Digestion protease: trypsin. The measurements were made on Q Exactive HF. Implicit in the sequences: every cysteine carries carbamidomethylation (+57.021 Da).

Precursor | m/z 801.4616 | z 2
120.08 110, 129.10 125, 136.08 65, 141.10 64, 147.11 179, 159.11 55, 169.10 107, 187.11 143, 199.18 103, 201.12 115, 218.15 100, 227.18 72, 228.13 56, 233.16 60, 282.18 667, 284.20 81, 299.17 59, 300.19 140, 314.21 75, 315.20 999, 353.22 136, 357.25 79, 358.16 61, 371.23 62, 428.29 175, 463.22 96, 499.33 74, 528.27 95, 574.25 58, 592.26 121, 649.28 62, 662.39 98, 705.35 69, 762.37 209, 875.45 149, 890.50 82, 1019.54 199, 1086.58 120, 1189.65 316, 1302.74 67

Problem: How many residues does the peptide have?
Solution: Its length is 15 residues.

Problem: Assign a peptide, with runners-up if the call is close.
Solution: VSLLGIEDIYAIPAK
P(correct): 99%

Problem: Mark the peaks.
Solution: 315.20: y3 | 282.18: b3-H2O | 1189.65: y11 | 1019.54: y9 | 147.11: y1 | 428.29: y4 | 187.11: b2 | 300.19: b3 | 353.22: int AIPA | 129.10: y1-H2O | 201.12: y2-NH3 | 169.10: b2-H2O | 199.18: int LL-CO | 218.15: y2 | 662.39: y6 | 463.22: int DIYA | 890.50: y8 | 284.20: int LLG | 314.21: int SLL | 499.33: y5 | 227.18: int LL | 1302.74: y12 | 136.08: immonium Y | 371.23: int SLLG | 358.16: int IED | 159.11: a2

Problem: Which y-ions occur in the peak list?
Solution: y1, y2, y3, y4, y5, y6, y8, y9, y11 and y12.

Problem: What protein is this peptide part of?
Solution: ABC transporter ATP-binding protein (ybbA, A0AAI8QFW9), residues 59 to 73.

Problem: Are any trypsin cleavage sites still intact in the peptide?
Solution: No, none.